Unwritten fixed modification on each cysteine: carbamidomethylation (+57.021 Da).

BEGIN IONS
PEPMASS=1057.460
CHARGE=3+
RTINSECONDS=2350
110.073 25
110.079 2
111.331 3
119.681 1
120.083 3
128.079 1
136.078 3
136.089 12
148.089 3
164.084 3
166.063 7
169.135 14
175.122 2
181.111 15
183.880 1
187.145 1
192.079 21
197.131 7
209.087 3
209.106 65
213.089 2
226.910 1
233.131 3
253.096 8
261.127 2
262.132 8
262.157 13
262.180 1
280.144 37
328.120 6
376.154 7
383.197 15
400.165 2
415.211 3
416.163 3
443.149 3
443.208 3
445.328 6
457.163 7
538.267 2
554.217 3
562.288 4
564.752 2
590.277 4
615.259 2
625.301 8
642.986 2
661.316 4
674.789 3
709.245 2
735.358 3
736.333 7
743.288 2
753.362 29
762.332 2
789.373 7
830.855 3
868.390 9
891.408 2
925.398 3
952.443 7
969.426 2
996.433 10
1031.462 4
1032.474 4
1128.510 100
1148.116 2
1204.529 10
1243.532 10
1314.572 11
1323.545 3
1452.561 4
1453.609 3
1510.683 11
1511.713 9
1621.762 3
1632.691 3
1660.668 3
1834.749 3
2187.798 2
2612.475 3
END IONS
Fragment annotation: 175.122 y1 +R, 262.157 y2 +S, 538.267 y4 +FE, 625.301 y5 +S, 753.362 y6 +Q, 868.390 y7 +D, 1031.462 y8 +Y, 1128.510 y9 +P, 564.752 y9 2+, 1243.532 y10 +D, 1314.572 y11 +A, 1510.683 y13 +PV, 209.106 b2 +AH, 280.144 b3 +A, 443.208 b4 +Y, 590.277 b5 +F, 661.316 b6 +A, 789.373 b7 +Q, 952.443 b8 +Y, 1204.529 b10 +HD, 1660.668 b14, 830.855 b14 2+, 261.127 y4-NH3 2+, 735.358 y6-H2O, 736.333 y6-NH3, 262.132 b3-H2O, 181.111 a2, 415.211 a4, 1632.691 a14, 169.135 int(PV-CO), 197.131 int(PV), 213.089 int(DP), 253.096 int(HD), 328.120 int(DPD), 376.154 int(DPY), 383.197 int(PVAD), 416.163 int(YHD), 457.163 int(PDDE), 554.217 int(PDDEP), 110.073 Imm-H, 120.083 Imm-F, 136.078 Imm-Y
Match: AHAYFAQYHDPDDEPVADPYDQSFESR, 0.99
Mods: none
Explained intensity: 77%
Bonds covered: 19 of 26
Organism: Homo sapiens
Observed mass: 3169.358 Da
Order not shown by the fragments: A1-H2, H9-D10, P11-E14, P15-V16, F24-E25

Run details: The sample comes from Homo sapiens. Fragmentation technique: HCD.